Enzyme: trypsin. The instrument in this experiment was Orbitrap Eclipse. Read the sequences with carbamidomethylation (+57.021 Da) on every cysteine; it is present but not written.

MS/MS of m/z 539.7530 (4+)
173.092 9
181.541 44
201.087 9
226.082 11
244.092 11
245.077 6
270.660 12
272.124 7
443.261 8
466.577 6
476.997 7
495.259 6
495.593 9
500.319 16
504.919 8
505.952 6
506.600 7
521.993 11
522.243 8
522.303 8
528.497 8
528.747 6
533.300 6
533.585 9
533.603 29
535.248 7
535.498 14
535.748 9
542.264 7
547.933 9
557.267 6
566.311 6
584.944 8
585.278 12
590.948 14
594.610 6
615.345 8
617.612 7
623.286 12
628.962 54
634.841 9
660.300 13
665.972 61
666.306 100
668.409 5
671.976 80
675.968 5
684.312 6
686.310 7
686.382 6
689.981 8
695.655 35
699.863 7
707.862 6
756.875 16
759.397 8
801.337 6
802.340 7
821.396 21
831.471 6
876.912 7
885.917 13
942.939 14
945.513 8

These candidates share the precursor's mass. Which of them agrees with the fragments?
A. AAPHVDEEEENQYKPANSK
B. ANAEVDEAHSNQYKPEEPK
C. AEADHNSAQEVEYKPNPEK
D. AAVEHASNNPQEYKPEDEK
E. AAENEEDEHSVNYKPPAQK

Answer: E

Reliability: high, 99%
Ions assigned: [(443.261, "y4"), (270.660, "y5++"), (668.409, "y6"), (831.471, "y7"), (945.513, "y8"), (566.311, "y10++"), (634.841, "y11++"), (466.577, "y12+++"), (756.875, "y13++"), (504.919, "y13+++"), (821.396, "y14++"), (547.933, "y14+++"), (885.917, "y15++"), (590.948, "y15+++"), (942.939, "y16++"), (628.962, "y16+++"), (671.976, "y17+++"), (695.655, "y18+++"), (521.993, "y18++++"), (272.124, "b3"), (876.912, "y15-H2O++"), (535.248, "precursor-H2O++++"), (535.498, "precursor-NH3++++"), (522.243, "y18++++ isotope"), (535.748, "precursor-NH3++++ isotope")]